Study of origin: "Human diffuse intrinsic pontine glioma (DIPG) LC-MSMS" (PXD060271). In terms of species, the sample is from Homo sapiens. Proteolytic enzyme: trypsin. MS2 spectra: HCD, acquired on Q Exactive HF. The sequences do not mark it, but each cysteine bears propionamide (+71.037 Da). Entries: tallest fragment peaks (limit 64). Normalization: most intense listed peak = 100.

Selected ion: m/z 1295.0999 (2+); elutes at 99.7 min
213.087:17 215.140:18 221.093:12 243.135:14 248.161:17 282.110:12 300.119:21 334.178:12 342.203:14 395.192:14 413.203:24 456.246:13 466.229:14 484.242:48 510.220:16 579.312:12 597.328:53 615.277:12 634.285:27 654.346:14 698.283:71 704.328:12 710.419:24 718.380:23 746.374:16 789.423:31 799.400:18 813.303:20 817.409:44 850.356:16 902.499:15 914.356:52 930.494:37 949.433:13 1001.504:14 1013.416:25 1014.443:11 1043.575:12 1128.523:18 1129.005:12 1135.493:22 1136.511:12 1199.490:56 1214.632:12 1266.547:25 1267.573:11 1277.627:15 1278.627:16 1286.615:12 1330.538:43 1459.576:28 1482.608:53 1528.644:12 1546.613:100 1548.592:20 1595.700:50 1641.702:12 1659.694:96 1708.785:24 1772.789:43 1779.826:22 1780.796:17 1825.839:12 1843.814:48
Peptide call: YGLPDSLAILSEMGEVTDGMM[Oxidation]DTK
Estimated probability: 0.95
PTMs: oxidation on M21 | Mass error: +6.0 ppm | Intensity explained: 76% | Bond coverage: 15 of 23 | Source protein: PAT complex subunit CCDC47 (CCDC47, Q96A33) | Position in protein: 293-316 | Precursor neutral mass: 2588.185 Da | Stretches of unproven order: Y1-G2, P4-L7, G14-E15, G19-M20, M21-D22, T23-K24
Assigned peaks: 213.087 is internal PD, 221.093 is b2, 248.161 is y2, 282.110 is internal PDS-H2O, 300.119 is internal PDS, 334.178 is b3, 413.203 is internal LPDS, 484.242 is internal PDSLA, 510.220 is y4, 597.328 is internal PDSLAI, 615.277 is b6-H2O, 634.285 is y6-CH4SO, 698.283 is y6, 718.380 is a7, 746.374 is b7, 799.400 is b8-H2O, 813.303 is y7, 817.409 is b8, 902.499 is a9, 914.356 is y8, 930.494 is b9, 949.433 is y9-CH4SO, 1013.416 is y9, 1043.575 is b10, 1128.523 is y21^2+, 1135.493 is y11-CH4SO, 1199.490 is y11, 1330.538 is y12, 1459.576 is y13, 1482.608 is y14-CH4SO, 1546.613 is y14, 1595.700 is y15-CH4SO, 1641.702 is y15-H2O, 1659.694 is y15, 1708.785 is y16-CH4SO, 1772.789 is y16, 1779.826 is y17-CH4SO, 1843.814 is y17